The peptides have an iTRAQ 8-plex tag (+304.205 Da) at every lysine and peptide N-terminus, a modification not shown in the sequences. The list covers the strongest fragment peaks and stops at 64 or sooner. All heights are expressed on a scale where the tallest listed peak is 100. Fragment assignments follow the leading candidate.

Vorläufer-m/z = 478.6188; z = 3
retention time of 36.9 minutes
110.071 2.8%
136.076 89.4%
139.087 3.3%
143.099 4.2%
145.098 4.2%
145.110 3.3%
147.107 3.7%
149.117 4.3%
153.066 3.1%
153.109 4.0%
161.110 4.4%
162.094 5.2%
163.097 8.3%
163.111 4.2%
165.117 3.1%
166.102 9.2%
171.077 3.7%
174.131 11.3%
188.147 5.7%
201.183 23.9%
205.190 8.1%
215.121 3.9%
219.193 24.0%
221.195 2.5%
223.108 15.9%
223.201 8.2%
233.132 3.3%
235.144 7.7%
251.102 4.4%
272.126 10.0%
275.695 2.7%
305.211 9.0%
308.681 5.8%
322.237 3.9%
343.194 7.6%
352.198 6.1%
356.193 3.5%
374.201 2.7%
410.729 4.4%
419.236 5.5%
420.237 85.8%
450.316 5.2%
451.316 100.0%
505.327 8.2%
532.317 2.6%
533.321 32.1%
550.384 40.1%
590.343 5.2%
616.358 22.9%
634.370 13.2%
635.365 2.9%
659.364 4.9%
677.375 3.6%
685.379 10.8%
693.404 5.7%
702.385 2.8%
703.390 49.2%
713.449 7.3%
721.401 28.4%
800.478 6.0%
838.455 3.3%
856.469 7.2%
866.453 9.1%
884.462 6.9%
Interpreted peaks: y(1) +K = 451.316; y(2) +V = 550.384; y(2)^2 = 275.695; y(3) +Y = 713.449; y(4) +S = 800.478; b(1) +D = 420.237; b(2) +L = 533.321; b(3) +T = 634.370; b(4) +S = 721.401; b(5) +Y = 884.462; b(3)-18 = 616.358; b(4)-18 = 703.390; b(5)-18 = 866.453; a(2) = 505.327; a(4) = 693.404; a(5) = 856.469; internal-SY-28 = 223.108; internal-SY = 251.102; immonium Y = 136.076; whole tag = 305.211
Call: DLTSYVK, very high, 99%
Matched intensity: 68% | Bonds covered: 6 of 6 | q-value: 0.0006

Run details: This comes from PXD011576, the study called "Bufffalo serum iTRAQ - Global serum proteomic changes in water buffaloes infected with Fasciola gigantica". The sample comes from Bos taurus. The sample: material: serum; extract: abundant protein depletion (ProteoMiner), tryptic peptides. Digestion protease: trypsin. Fragment spectra were generated by HCD and measured on LTQ Orbitrap.